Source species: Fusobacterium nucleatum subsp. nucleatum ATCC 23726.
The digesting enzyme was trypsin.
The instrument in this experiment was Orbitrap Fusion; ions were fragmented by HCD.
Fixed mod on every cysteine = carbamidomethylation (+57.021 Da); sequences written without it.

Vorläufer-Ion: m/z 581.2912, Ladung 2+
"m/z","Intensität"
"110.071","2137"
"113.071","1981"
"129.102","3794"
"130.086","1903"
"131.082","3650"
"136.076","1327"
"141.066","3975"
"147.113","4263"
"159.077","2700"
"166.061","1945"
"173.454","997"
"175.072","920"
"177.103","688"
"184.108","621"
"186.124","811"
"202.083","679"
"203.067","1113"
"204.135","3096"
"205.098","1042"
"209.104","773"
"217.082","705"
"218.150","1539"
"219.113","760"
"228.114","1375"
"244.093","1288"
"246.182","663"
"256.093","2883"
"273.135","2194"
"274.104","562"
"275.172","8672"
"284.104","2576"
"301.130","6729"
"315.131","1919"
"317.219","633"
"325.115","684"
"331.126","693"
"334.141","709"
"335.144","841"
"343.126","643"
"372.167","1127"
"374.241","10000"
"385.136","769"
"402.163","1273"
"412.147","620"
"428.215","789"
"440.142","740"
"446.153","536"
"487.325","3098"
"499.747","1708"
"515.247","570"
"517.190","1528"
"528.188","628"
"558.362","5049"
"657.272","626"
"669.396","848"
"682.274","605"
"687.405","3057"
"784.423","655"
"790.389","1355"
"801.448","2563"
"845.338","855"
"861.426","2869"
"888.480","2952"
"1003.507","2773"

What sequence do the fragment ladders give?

The neutral mass of the precursor (m/z 581.2912, 2+) is 1160.568 Da.

The y series goes from the C-terminus, and its starting value is water plus a proton (19.018):
y1 147.113: +128.095 = K
y2 218.150: +71.037 = A
y3 275.172: +57.022 = G
y4 374.241: +99.069 = V
y5 487.325: +113.084 = L/I
y6 558.362: +71.037 = A
y7 687.405: +129.043 = E
y8 801.448: +114.043 = N
y9 888.480: +87.032 = S
y10 1003.507: +115.027 = D
Spacing between the final y ion and MH+: 158.07 = a mass that would fit A + S, or G + T

From a start of one proton (1.007), the b ions read from the N-terminal end:
b2 159.077: +158.070 = a mass that would fit A + S, or G + T
b3 274.104: +115.027 = D

That gives [158.070]DSNEALVGAK; these steps do not settle the rest. L = Leu or Ile.

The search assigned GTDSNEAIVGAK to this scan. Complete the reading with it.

158.070 = GT (calculated 158.069)
Calculated mass 1160.567 Da; observed 1160.568 Da.

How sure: almost certain, 99%
Ion assignments: 147.113 [y1 +K] | 218.150 [y2 +A] | 275.172 [y3 +G] | 374.241 [y4 +V] | 487.325 [y5 +I] | 558.362 [y6 +A] | 687.405 [y7 +E] | 801.448 [y8 +N] | 888.480 [y9 +S] | 1003.507 [y10 +D] | 159.077 [b2 +GT] | 274.104 [b3 +D] | 129.102 [y1-H2O] | 130.086 [y1-NH3] | 669.396 [y7-H2O] | 784.423 [y8-NH3] | 141.066 [b2-H2O] | 256.093 [b3-H2O] | 343.126 [b4-H2O] | 131.082 [a2] | 175.072 [internal DS-CO] | 202.083 [internal SN] | 203.067 [internal DS] | 217.082 [internal TD] | 244.093 [internal NE] | 315.131 [internal NEA] | 331.126 [internal SNE] | 402.163 [internal SNEA] | 428.215 [internal NEAI] | 446.153 [internal DSNE]